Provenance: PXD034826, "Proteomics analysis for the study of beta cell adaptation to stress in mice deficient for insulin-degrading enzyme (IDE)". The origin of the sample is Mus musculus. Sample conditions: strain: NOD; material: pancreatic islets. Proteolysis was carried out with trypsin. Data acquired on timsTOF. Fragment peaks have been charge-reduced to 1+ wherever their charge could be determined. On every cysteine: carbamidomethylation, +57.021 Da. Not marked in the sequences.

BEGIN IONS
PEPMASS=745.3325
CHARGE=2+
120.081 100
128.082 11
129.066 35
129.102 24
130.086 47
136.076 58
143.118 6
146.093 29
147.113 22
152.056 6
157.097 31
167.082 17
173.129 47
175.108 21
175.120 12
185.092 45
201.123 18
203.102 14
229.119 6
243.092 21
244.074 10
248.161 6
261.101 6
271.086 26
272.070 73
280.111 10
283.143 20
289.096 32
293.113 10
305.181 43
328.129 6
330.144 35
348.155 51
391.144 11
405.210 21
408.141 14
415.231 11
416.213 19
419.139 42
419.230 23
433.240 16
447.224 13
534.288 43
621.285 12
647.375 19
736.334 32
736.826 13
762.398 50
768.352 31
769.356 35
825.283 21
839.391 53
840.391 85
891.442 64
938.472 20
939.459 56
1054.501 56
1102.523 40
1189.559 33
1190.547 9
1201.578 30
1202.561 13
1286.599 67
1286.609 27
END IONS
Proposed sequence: QCFYEDITQGTK
Confidence in the match: 0.99
Molecular formula: C64H96N16O23S
Precursor error: -3.4 ppm
Explained intensity: 48%
From protein: Transmembrane emp24 domain-containing protein 7 (Tmed7, D3YZZ5)
Organism: Mus musculus
Neutral mass: 1488.650 Da
Peak labels:
120.081  imm F
129.102  y1-H2O
130.086  y1-NH3
136.076  imm Y
147.113  y1
201.123  int DI-CO
229.119  int DI
248.161  y2
261.101  a2
271.086  b2-H2O
272.070  b2-NH3
289.096  b2
293.113  int YE
305.181  y3
408.141  int YED
415.231  y4-H2O
416.213  y4-NH3
419.139  b3-NH3
433.240  y4
534.288  y5
647.375  y6
736.334  parent-H2O²⁺
736.826  parent-NH3²⁺
762.398  y7
825.283  b6-H2O
891.442  y8
1054.501  y9
1201.578  y10